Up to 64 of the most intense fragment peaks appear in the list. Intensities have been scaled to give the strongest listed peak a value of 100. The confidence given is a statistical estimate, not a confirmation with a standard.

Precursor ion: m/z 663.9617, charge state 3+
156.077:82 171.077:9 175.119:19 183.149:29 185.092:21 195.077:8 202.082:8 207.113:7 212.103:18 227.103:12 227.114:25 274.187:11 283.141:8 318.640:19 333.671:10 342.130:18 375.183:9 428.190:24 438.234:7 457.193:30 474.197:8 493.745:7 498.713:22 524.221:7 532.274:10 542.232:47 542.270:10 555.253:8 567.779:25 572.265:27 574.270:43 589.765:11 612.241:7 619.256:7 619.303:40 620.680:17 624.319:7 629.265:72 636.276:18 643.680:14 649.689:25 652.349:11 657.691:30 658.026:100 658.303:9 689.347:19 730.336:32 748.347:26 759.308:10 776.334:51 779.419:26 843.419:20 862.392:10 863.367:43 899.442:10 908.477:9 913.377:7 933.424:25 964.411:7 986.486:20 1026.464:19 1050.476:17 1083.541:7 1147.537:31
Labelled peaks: 156.077 y1, 183.149 a2, 227.114 y2, 283.141 internal PNA, 375.183 b7(2+), 428.190 y4, 474.197 y9-17(2+), 524.221 y5-18, 542.232 y5, 555.253 b10-18(2+), 612.241 y6-17, 629.265 y6, 636.276 internal PNATHD, 759.308 y7-17, 776.334 y7, 863.367 y8, 964.411 y9, 1026.464 b9
Suggested sequence: LPNATHDYNTSFSNSNAH
Confidence: secure, 99%
Modified residues: none; Calculated mass: 1988.8613 Da; Precursor mass error: +1.0 ppm; Bonds covered: 9 of 17; Protein: Semaphorin-6D (Sema6d, Q76KF0); Location: 830-847; Order taken from the database: L1-D7, Y8-N9, S15-N16

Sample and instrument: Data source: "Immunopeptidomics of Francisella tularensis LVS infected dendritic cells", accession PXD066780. No protease digestion was performed before the peptides were measured. MS/MS acquired on Q Exactive.